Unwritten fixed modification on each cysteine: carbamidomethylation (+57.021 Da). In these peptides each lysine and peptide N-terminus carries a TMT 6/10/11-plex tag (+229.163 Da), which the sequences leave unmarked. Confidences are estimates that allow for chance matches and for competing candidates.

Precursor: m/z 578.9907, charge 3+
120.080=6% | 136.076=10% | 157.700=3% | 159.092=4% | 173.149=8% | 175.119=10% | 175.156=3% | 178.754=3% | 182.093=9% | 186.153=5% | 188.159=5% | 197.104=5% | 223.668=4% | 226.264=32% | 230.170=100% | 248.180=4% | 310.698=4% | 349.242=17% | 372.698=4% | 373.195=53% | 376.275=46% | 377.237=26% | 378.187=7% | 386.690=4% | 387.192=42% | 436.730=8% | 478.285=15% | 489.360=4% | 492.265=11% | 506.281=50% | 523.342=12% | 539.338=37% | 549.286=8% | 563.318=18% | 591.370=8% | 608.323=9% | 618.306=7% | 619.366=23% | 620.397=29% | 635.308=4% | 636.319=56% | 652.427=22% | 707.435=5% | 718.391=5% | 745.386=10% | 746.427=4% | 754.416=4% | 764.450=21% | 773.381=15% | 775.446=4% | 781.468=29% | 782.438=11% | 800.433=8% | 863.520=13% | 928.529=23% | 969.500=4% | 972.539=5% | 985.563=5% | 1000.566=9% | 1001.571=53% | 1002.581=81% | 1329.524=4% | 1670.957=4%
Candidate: FN(deam)GSHVVGSPFK
Confidence in the match: very strong, 99%
Close rivals: none close
Calculated monoisotopic mass: 1733.9507 Da
Precursor error: -0.2 ppm
Share of listed intensity explained: 43%
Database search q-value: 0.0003
Protein: Filamin-B (FLNB, O75369)
Taxon: Homo sapiens
Measured neutral mass: 1733.950 Da
Order not fixed by the main ion series: none
Fragment matches: 120.08 -> imm F | 230.17 -> tag ion | 310.70 -> y3++ | 349.24 -> a1 | 376.28 -> y1 | 377.24 -> b1 | 378.19 -> b5-H2O++ | 387.19 -> b5++ | 436.73 -> b6++ | 492.27 -> b2 | 523.34 -> y2 | 549.29 -> b3 | 608.32 -> a4 | 618.31 -> b4-H2O | 620.40 -> y3 | 636.32 -> b4 | 707.44 -> y4 | 745.39 -> a5 | 764.45 -> y5 | 773.38 -> b5 | 863.52 -> y6

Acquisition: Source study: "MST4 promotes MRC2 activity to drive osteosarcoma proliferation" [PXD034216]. Sample source (organism): Homo sapiens. The sample: strain: SaOS-2; material: osteosarcoma cells; tmt mix: MST4 overexpression and empty vector control, three replicates each. The protein sample was treated with trypsin for digestion. The peptide ions were fragmented by HCD; the mass spectrometer was Orbitrap Fusion.